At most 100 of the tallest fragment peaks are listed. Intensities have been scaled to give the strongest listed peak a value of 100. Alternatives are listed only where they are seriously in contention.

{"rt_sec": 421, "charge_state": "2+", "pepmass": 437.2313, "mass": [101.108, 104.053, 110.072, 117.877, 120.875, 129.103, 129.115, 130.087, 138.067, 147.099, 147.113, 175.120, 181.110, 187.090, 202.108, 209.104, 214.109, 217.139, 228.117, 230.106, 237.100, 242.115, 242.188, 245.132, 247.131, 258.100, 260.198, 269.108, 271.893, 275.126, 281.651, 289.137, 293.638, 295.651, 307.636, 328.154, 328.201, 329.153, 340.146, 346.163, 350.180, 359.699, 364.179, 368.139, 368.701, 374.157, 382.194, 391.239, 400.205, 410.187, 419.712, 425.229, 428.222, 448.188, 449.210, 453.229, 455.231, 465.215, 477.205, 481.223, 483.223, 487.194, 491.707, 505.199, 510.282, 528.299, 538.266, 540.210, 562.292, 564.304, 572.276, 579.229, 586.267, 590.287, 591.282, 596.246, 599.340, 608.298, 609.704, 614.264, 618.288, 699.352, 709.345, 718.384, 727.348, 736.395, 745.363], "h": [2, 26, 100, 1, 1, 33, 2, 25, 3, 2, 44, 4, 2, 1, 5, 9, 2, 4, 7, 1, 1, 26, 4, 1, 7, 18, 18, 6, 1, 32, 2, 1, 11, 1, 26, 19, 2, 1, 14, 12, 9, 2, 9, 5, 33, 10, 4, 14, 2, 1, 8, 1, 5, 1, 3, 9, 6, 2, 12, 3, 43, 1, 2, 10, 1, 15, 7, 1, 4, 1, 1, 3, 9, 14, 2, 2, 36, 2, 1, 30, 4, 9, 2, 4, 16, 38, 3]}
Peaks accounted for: 147.113 = y1 +K; 260.198 = y2 +L; 391.239 = y3 +M; 528.299 = y4 +H; 599.340 = y5 +A; 736.395 = y6 +H; 368.701 = y6++; 275.126 = b2 +HH; 346.163 = b3 +A; 483.223 = b4 +H; 242.115 = b4++; 614.264 = b5 +M; 307.636 = b5++; 727.348 = b6 +L; 364.179 = b6++; 129.103 = y1-H2O; 130.087 = y1-NH3; 242.188 = y2-H2O; 328.154 = b3-H2O; 465.215 = b4-H2O; 709.345 = b6-H2O; 247.131 = a2; 455.231 = a4; 586.267 = a5; 699.352 = a6; 428.222 = precursor-H2O++; 181.110 = internal-HA-CO; 209.104 = internal-HA; 217.139 = internal-ML-CO; 245.132 = internal-ML; 269.108 = internal-HM; 340.146 = internal-AHM; 382.194 = internal-HML; 453.229 = internal-AHML; 477.205 = internal-HAHM; 101.108 = immonium K; 104.053 = immonium M; 110.072 = immonium H
Hits: {"HHAHMLK": "high, 99%"}
Mods: none | Calculated monoisotopic mass: 872.4439 Da | Precursor error: +4.7 ppm | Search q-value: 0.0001 | Observed mass: 872.448 Da | Order not shown by the fragments: none

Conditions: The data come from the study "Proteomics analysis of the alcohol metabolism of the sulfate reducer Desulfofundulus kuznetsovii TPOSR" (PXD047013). The biological source of the sample is Desulfofundulus sp. TPOSR. Recorded for this sample: strain: TPOSR (DSM 110707); genome: GCF_011393055.1; material: cells; treatment: lactate (20 mM) as electron donor; time: mid-exponential phase. Proteolytic enzyme: trypsin. Precursors were fragmented using HCD; instrument: Orbitrap Exploris 480.